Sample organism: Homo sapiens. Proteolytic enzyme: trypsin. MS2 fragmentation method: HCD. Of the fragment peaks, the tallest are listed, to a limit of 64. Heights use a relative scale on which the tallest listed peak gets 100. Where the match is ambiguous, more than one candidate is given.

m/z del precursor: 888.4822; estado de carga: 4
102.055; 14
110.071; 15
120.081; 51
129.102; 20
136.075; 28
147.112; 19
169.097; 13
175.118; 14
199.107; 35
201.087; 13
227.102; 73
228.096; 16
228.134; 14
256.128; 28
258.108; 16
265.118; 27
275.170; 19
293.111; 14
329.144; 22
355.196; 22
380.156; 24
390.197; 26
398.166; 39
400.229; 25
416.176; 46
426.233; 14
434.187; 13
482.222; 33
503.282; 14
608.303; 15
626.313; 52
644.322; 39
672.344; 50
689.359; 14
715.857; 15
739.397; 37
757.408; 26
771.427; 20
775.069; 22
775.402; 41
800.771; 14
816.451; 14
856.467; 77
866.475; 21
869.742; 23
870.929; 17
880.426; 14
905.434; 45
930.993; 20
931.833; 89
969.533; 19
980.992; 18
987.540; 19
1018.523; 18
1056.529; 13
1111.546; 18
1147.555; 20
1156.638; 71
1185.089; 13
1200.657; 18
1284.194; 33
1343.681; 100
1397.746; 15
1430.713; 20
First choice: AAESLTAIPEPASPQLLETPIHASQIQKVEPAGR isolated at M+1 (90%)
Mods: none; Formula: C156H257N43O51; Monoisotopic mass: 3548.8839 Da; Source protein: Mediator of DNA damage checkpoint protein 1 (MDC1, Q14676); Location: 1763-1796; Protein's organism: Homo sapiens; Observed mass: 3549.900 Da (M+1 peak); Stretches of unproven order: A1-A7, P9-E10, P11-S13, P14-L16, T19-E30, P31-G33
Peak assignments: y26 3+ at 931.833; y24 3+ at 856.467; y21 2+ at 1156.638; b7-H2O at 626.313; b7 at 644.322; b8-H2O at 739.397; y24 2+ at 1284.194; internal PEPAS at 482.222; internal PAS at 256.128; b8 at 757.408; y4 at 400.229; y16 2+ at 866.475; y17 2+ at 930.993; y21 3+ at 771.427; y27 3+ at 969.533; y18 2+ at 987.540; immonium H at 110.071; immonium E at 102.055; y1 at 175.118; internal SPQL at 426.233